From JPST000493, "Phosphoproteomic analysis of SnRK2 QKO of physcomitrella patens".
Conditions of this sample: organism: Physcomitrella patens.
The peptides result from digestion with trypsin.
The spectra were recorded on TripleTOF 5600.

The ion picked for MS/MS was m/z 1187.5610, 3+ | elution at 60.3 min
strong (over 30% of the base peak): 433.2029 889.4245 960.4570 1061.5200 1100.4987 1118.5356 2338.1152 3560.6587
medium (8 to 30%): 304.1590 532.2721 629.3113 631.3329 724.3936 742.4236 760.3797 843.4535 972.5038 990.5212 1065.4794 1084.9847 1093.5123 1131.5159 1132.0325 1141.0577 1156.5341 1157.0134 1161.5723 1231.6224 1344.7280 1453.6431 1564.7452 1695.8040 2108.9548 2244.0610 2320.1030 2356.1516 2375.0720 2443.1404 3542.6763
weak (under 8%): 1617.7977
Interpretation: ATGATQVLTFADM[Oxidation]EGGETFDASLLGTAEEVVEER
ID confidence: good, 90%
Not ruled out: none in contention
Formula: C151H238N38O59S
Error: +2.8 ppm
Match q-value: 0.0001
Annotated peaks:
y10: 1118.5356
precursor: 3560.6587
y3: 433.2029
y7: 889.4245
y9: 1061.5200
y8: 960.4570
y11: 1231.6224
b24: 2443.1404
b8: 742.4236
b10: 990.5212
y4: 532.2721
b9: 843.4535
b10-18: 972.5038
y5: 631.3329
y6: 760.3797
b8-18: 724.3936
y2: 304.1590
y15: 1617.7977